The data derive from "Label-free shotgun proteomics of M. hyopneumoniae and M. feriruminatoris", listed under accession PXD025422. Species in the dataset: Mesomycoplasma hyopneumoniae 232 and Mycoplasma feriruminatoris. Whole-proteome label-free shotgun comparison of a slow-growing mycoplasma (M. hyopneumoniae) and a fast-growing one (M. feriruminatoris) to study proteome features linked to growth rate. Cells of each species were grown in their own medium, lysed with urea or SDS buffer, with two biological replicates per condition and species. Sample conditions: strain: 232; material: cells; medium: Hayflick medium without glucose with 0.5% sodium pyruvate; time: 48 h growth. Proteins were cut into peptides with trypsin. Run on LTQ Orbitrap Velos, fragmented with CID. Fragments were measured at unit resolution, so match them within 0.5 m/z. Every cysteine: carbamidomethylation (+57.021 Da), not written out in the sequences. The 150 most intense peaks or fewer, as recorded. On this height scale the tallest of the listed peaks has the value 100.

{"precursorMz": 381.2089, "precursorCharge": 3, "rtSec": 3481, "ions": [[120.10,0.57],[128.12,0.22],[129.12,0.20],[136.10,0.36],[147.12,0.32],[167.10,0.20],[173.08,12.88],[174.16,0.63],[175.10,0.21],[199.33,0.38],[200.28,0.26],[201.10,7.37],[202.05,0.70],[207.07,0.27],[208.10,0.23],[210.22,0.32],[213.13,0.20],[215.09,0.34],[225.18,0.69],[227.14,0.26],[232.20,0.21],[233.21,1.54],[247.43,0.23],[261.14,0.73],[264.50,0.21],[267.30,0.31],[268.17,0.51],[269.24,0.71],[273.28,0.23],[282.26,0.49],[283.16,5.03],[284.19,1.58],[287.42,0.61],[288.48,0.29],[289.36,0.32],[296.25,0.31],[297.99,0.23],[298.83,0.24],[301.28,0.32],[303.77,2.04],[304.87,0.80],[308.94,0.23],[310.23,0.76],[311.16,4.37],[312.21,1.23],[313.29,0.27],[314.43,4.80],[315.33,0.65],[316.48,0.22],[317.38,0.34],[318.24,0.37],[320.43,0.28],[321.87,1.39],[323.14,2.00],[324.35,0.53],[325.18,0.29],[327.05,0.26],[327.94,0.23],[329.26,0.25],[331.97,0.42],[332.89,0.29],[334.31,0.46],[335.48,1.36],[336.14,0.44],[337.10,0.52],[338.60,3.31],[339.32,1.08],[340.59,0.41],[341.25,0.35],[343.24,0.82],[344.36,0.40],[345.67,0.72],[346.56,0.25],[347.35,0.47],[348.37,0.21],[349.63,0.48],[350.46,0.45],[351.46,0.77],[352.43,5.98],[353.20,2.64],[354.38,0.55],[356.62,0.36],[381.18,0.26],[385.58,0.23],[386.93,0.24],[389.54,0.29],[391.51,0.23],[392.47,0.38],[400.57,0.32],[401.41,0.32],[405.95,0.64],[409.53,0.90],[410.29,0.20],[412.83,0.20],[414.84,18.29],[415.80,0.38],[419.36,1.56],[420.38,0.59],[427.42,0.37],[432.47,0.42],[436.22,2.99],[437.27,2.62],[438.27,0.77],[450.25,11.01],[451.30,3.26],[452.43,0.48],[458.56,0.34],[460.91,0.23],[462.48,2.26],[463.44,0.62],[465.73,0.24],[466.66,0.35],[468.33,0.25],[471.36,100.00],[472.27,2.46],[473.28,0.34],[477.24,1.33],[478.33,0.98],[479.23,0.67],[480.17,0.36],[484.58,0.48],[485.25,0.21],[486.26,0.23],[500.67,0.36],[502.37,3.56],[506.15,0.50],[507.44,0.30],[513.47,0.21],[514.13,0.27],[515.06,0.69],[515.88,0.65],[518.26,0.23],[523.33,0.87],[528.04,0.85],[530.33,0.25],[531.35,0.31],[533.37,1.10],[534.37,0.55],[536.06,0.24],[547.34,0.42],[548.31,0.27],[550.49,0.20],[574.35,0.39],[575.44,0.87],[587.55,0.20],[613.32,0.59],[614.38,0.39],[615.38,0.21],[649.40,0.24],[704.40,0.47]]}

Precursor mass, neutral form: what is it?
Neutral mass: 1140.605 Da; formula: (m/z − 1.00728) × 3.

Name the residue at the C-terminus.
The residue is arginine (R).

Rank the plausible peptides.
  SLLASHNPFR (high)

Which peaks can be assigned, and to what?
m/z 471.36: y8²⁺
m/z 414.84: y7²⁺
m/z 173.08: a2
m/z 201.10: b2
m/z 352.43: y9³⁺